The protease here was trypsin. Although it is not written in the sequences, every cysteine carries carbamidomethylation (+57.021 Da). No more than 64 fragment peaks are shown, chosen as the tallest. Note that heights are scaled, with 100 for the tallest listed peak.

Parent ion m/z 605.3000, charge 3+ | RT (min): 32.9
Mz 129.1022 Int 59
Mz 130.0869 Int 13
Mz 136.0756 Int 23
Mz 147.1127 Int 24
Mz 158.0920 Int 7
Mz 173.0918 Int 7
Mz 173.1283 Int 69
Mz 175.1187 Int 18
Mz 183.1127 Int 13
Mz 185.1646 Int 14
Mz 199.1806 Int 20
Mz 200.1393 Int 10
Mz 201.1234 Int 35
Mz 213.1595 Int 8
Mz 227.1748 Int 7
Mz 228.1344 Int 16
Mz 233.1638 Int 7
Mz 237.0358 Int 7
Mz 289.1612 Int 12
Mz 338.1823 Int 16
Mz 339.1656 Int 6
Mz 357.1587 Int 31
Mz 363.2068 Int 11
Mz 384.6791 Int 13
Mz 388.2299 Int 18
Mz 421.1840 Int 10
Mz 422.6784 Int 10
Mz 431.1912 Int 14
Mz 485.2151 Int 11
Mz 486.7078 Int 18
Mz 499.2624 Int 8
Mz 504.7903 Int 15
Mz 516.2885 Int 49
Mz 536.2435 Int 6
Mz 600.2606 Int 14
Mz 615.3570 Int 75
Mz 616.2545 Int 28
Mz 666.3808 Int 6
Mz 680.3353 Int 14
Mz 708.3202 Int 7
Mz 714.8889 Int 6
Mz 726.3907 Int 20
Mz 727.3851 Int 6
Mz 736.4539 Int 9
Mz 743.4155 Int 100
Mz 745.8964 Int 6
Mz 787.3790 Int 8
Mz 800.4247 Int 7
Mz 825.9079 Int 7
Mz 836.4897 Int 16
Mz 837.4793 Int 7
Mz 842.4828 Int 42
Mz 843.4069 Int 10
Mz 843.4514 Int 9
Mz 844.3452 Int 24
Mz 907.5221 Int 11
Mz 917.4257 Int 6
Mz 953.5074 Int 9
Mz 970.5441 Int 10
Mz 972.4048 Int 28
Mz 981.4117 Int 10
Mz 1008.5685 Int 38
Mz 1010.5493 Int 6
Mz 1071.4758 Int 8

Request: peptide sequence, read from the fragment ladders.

Precursor at m/z 605.3000 and 3+, hence neutral mass 1812.878 Da.

y-ion series, C-terminus onward, starting at 19.018 (water plus a proton):
y1 175.1187: +156.1009 = R
y2 289.1612: +114.0425 = N
y3 388.2299: +99.0687 = V
y4 516.2885: +128.0586 = Q
y5 615.3570: +99.0685 = V
y6 743.4155: +128.0585 = Q
y7 842.4828: +99.0673 = V
y8 970.5441: +128.0613 = Q
MH+ - last y ion: 843.34 = an unresolved gap

b-ion series, N-terminus onward, starting at 1.007 (a proton):
b2 201.1234: +200.1161 = perhaps L/I + S, or T + V (order unknown)
b3 338.1823: +137.0589 = H
b4 485.2151: +147.0328 = M(+15.99)
b5 616.2545: +131.0394 = M
b7 844.3452: +228.0907 = perhaps M + P, or N + N (order unknown)
b8 972.4048: +128.0596 = Q
b9 1071.4758: +99.0710 = V

So far the sequence reads {200.1161}HM(+15.99)M{228.0907}QVQVQVNR, with masses in place of the unread parts.

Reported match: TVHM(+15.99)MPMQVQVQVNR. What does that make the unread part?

200.1161 = TV (calculated 200.116)
228.0907 = PM (calculated 228.093)
Its calculated mass is 1812.880 Da, and the precursor gives 1812.878.

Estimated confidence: high, 85%
Not ruled out: TVHMM(+15.99)PMQVQVQVNR, very low, 10%
Fragment annotation for the first candidate: 158.0920 -> y1-NH3, 173.1283 -> a2, 175.1187 -> y1, 183.1127 -> b2-H2O, 200.1393 -> int(QV-CO), 201.1234 -> b2, 228.1344 -> int(QV), 289.1612 -> y2, 338.1823 -> b3, 357.1587 -> b6(2+), 388.2299 -> y3, 422.6784 -> b7(2+), 485.2151 -> b4, 486.7078 -> b8(2+), 499.2624 -> y4-NH3, 516.2885 -> y4, 536.2435 -> b9(2+), 615.3570 -> y5, 616.2545 -> b5, 726.3907 -> y6-NH3, 743.4155 -> y6, 842.4828 -> y7, 844.3452 -> b7, 953.5074 -> y8-NH3, 970.5441 -> y8, 972.4048 -> b8, 1071.4758 -> b9